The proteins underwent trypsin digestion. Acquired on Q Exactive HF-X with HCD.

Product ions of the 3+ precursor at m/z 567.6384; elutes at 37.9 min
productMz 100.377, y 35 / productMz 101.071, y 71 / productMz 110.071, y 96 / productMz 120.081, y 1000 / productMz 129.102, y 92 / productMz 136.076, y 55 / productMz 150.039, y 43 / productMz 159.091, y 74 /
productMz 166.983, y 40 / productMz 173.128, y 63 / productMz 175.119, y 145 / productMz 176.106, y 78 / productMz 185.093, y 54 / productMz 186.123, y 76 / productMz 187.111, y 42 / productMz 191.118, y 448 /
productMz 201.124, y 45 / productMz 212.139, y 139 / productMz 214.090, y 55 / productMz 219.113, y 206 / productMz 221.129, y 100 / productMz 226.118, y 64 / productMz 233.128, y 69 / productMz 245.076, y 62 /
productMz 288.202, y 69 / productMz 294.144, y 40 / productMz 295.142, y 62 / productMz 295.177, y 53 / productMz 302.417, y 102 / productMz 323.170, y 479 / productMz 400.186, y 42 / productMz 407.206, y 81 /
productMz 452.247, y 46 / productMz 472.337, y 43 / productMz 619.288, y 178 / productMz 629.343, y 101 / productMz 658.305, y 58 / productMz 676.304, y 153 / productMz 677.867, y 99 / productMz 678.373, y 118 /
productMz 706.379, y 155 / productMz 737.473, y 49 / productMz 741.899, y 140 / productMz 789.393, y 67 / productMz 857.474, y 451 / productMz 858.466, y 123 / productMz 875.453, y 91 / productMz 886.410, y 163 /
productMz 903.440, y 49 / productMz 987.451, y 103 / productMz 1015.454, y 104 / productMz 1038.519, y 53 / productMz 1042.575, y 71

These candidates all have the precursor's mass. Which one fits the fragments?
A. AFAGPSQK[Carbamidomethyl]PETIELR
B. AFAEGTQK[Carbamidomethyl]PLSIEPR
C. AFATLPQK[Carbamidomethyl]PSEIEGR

A: AFAGPSQK[Carbamidomethyl]PETIELR. Matched b and y ions stand at 9 for A, 4 for B and 4 for C.

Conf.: very likely
What each peak is: 120.081 [imm. F] | 857.474 [y7+] | 191.118 [a2+] | 219.113 [b2+] | 706.379 [y12++] | 175.119 [y1+] | 741.899 [y13++] | 678.373 [y11++ 13C] | 629.343 [y10++] | 677.867 [y11++] | 1042.575 [y8+] | 101.071 [imm. Q] | 288.202 [y2+] | 226.118 [int(AGP)] | 185.093 [int(PS)]